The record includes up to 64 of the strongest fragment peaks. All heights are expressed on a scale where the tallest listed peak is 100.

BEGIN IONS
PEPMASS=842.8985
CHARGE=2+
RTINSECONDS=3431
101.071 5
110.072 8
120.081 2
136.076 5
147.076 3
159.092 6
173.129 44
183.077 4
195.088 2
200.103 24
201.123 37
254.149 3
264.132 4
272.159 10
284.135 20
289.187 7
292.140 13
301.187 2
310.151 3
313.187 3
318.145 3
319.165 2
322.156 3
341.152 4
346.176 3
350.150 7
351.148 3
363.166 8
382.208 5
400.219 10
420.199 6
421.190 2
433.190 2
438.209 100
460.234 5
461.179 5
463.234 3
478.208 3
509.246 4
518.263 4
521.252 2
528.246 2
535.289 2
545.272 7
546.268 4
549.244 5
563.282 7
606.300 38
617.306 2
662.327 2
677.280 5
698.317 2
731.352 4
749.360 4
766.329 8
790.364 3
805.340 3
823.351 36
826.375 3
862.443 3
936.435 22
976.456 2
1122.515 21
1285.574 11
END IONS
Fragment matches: Imm-Q = 101.071, Imm-H = 110.072, Imm-Y = 136.076, y1 = 147.076, Imm-W = 159.092, a2 = 173.129, internal GH = 195.088, internal AQ = 200.103, b2 = 201.123, b3-H2O = 254.149, b3 = 272.159, y2 = 284.135, internal PGH = 292.140, internal IAQ = 313.187, internal YW-CO = 322.156, internal YW = 350.150, internal AQY = 363.166, b4-H2O = 382.208, b4 = 400.219, y4-H2O = 420.199, y4 = 438.209, internal YWL = 463.234, internal QYW = 478.208, y5 = 509.246, a5 = 535.289, b5-H2O = 545.272, internal AQYW = 549.244, b5 = 563.282, y6 = 606.300, b6-H2O = 731.352, b6 = 749.360, y7 = 766.329, y8 = 823.351, b7 = 862.443, y9 = 936.435, y10 = 1122.515, y11 = 1285.574
Sequence: SIAQYWLGC(cam)PAPGHQ
Assignment confidence: 99%
Modified residues: carbamidomethylation on C9
Chemical formula: C76H109N21O21S
Monoisotopic mass: 1683.7828 Da
Precursor mass error: -0.2 ppm
Backbone bonds with an ion: 12 of 14
From protein: SMB domain-containing protein (VTN, A0ABI8A335)
Observed mass: 1683.782 Da
Order not shown by the fragments: S1-I2, P12-G13

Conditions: Sample species: Felis catus. AA amyloid fibrils were extracted post-mortem from the kidney of a domestic short hair cat that died of renal failure in a shelter with high AA amyloidosis prevalence. The fibril extract was analysed by cryo-EM for structure and by LC-MS/MS to identify the fibril protein (serum amyloid A). There is a single proteomics run and no comparison groups. Sample conditions: strain: domestic short hair; material: kidney; health: AA amyloidosis with renal failure; setting: animal shelter. Enzyme used for proteolysis: trypsin. How were the spectra acquired? On Q Exactive, using HCD.